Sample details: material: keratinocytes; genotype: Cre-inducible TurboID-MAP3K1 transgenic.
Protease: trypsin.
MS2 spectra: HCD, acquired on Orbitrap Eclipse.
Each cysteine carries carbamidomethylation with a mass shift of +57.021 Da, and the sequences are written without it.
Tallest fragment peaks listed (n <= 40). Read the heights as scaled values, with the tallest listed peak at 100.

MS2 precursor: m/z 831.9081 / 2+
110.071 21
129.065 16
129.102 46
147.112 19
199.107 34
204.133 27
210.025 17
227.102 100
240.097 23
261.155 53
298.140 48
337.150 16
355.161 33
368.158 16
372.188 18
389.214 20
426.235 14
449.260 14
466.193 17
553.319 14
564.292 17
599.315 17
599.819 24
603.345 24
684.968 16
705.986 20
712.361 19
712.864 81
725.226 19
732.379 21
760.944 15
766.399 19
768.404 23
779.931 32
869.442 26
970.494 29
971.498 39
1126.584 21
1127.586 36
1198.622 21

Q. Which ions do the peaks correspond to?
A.
m/z 147.112: y1
m/z 204.133: y2
m/z 261.155: y3
m/z 389.214: y4
m/z 603.345: y6
m/z 869.442: y8
m/z 970.494: y9
m/z 1126.584: y11
m/z 599.315: y12^2+
m/z 712.361: y14^2+
m/z 240.097: b2
m/z 337.150: b3
m/z 466.193: b4
m/z 129.102: y1-H2O
m/z 372.188: y4-NH3
m/z 298.140: PEA internal
m/z 355.161: QPE internal
m/z 368.158: THE internal
m/z 110.071: imm. H
m/z 599.819: y12^2+ isotope

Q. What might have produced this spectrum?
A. [-17.0265]-QQPEAGVTHETLQGGK
Estimated probability: 99%
Runners-up: -

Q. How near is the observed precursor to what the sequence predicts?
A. The theoretical m/z is 831.9077, which gives an error of +0.4 ppm.

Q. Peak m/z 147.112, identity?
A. m/z 147.112 is assigned as y1, that is, the last residue (K), charge 1+.

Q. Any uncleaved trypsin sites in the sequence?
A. There are none.